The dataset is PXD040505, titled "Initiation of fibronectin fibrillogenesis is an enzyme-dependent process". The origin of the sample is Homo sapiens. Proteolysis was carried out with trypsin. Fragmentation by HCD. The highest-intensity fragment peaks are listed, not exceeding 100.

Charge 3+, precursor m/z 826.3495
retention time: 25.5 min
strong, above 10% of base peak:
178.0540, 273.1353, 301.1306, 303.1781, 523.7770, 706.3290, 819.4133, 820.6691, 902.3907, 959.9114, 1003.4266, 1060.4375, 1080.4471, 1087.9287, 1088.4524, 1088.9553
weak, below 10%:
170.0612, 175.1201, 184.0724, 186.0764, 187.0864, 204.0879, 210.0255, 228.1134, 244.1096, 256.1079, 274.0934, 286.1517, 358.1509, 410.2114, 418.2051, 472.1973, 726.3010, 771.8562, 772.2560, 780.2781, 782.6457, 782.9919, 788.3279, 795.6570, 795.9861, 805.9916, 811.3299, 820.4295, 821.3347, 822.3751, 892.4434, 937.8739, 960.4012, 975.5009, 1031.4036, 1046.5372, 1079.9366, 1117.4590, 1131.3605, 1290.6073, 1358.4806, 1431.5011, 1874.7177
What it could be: {"[Carbamidomethyl]-GWGNSDC[Carbamidomethyl]THDEDAGVIC[Carbamidomethyl]KDQR": "low"}
Measured neutral mass: 2476.027 Da
Annotation: y1 = 175.1201 | internal WG = 244.1096 | a2 = 273.1353 | y2-NH3 = 286.1517 | b2 = 301.1306 | y2 = 303.1781 | b3 = 358.1509 | y6++ = 410.2114 | y3 = 418.2051 | b4 = 472.1973 | y9++ = 523.7770 | y5 = 706.3290 | y19+++ = 726.3010 | y13++ = 771.8562 | b14++ = 780.2781 | y20+++ = 788.3279 | y6 = 819.4133 | parent-NH3+++ = 820.6691 | y14++ = 822.3751 | y15++ = 902.3907 | y16++ = 959.9114 | y8 = 975.5009 | y17++ = 1003.4266 | y9 = 1046.5372 | y18++ = 1060.4375 | y19-H2O++ = 1079.9366 | y19-NH3++ = 1080.4471 | b19++ = 1087.9287 | y19++ = 1088.9553 | y11 = 1290.6073 | b12 = 1431.5011